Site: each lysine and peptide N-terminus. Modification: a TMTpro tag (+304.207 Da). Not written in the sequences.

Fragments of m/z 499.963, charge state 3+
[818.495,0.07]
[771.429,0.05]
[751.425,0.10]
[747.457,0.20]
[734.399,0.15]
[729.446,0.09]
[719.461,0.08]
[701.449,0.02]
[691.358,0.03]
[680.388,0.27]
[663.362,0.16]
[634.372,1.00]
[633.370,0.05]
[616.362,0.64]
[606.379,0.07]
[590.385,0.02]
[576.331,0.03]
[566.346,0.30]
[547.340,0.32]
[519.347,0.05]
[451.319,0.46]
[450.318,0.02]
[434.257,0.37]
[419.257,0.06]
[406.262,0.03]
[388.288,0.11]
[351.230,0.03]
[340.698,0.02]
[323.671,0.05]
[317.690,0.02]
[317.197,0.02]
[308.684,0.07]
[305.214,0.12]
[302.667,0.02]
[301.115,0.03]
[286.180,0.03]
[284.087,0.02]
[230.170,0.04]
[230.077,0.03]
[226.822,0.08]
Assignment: EISIANDK
Estimated confidence: firm
Calculated mass: 1496.8696 Da
Intensity explained: 86%
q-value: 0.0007
Species: Bdellovibrio bacteriovorus
Residues the ladder does not order: none
Fragment ions: y1 (451.319) | y2 (566.346) | y3 (680.388) | y3²⁺ (340.698) | y4 (751.425) | b1 (434.257) | b2 (547.340) | b3 (634.372) | b4 (747.457) | b5 (818.495) | y3-NH3 (663.362) | y4-NH3 (734.399) | b3-H2O (616.362) | b4-H2O (729.446) | a1 (406.262) | a2 (519.347) | a3 (606.379) | a4 (719.461) | int ND (230.077) | int AND (301.115) | whole tag (305.214)

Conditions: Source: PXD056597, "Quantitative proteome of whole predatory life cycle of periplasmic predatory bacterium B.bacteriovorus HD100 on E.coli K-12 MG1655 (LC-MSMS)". The sample was obtained from Bdellovibrio bacteriovorus HD100. Experimental condition: strain: HD100 and K-12 MG1655; material: cell pellet; genotype: wild type; medium: Ca/HEPES buffer. The protease used was trypsin. What were the spectra measured on? Orbitrap Fusion Lumos.